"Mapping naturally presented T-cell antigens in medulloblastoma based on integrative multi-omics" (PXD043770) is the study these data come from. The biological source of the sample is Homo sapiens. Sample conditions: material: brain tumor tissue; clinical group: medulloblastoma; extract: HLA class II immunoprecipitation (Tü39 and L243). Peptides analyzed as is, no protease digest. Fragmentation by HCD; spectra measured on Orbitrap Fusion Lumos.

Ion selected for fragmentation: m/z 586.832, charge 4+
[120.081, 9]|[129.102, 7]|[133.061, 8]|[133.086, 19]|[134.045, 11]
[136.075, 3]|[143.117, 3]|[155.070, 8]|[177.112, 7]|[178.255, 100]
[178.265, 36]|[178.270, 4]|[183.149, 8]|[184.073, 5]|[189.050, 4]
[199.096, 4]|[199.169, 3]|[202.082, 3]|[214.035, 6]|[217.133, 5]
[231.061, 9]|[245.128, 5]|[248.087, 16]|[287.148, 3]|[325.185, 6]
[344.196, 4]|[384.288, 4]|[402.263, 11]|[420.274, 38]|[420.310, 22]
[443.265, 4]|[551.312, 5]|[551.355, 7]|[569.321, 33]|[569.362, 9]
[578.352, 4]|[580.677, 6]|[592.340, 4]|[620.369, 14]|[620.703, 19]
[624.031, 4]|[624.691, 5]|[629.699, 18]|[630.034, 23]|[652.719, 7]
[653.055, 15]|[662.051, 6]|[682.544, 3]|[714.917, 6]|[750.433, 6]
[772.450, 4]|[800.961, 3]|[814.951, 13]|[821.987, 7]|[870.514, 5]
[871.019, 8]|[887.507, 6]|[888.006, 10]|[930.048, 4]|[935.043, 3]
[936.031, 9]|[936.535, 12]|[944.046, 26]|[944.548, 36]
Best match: FPVVIKNKTWKFVEGLPIND
Chance of being right: 0.90
PTMs: none
Chemical formula: C113H174N26O28
Calculated monoisotopic mass: 2343.2991 Da
Backbone bonds with an ion: 8 of 19
Source protein: Malate dehydrogenase, cytoplasmic (MDH1, P40925)
Observed mass: 2343.299 Da
Annotation:
120.081	Imm-F
134.045	y1
217.133	a2
231.061	y2-NH3
245.128	b2
248.087	y2
344.196	b3
443.265	b4
629.699	b16+++
630.034	b16+++ M+1
662.051	b17+++
887.507	b15++
888.006	b15++ M+1
935.043	b16-H2O++
944.046	b16++
944.548	b16++ M+1